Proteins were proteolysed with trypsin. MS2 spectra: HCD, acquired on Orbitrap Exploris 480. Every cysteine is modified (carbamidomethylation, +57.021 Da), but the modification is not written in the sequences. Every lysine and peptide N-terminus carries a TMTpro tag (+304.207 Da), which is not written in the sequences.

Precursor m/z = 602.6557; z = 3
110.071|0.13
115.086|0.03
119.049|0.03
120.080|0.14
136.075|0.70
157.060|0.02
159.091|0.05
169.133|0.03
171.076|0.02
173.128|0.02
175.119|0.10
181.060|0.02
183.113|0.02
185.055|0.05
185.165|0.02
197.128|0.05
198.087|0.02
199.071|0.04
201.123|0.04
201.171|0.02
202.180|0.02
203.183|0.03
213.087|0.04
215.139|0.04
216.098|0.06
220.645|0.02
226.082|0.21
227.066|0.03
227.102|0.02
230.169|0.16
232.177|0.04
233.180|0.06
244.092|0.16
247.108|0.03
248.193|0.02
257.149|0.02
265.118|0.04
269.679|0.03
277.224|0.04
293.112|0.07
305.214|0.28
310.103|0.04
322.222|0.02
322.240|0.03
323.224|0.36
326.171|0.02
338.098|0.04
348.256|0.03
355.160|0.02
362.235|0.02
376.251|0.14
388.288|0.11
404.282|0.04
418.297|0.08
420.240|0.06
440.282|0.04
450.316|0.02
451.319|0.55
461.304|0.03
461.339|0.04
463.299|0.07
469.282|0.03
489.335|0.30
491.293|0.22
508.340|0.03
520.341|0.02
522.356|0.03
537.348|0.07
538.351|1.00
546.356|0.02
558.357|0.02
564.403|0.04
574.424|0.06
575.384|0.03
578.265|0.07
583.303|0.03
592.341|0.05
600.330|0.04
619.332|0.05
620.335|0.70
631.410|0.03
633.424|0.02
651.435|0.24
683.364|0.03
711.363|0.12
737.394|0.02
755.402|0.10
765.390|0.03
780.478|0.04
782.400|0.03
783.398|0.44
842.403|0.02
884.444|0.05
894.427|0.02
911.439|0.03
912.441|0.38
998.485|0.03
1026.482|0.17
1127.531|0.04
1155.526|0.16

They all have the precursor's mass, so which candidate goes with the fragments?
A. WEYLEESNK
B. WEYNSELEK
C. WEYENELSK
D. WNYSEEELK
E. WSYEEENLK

C: WEYENELSK. Ion types: b and y; matched: 4 for A, 4 for B, 11 for C, 3 for D and 3 for E.

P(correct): 0.99
Fragment annotation: Y immonium (136.075), W immonium (159.091), int(LS-28) (173.128), int(LS-18) (183.113), int(LS) (201.123), int(EN-28) (216.098), int(EN-18) (226.082), int(EN) (244.092), int(EY-28) (265.118), y2^2+ (269.679), int(EY) (293.112), tag ion (305.214), y1 (451.319), a1 (463.299), b1 (491.293), y2-18 (520.341), y2 (538.351), a2 (592.341), b2 (620.335), y3-18 (633.424), y3 (651.435), a3 (755.402), b3-18 (765.390), y4 (780.478), b3 (783.398), a4 (884.444), b4-18 (894.427), b4 (912.441), a5 (998.485), b5 (1026.482), a6 (1127.531), b6 (1155.526)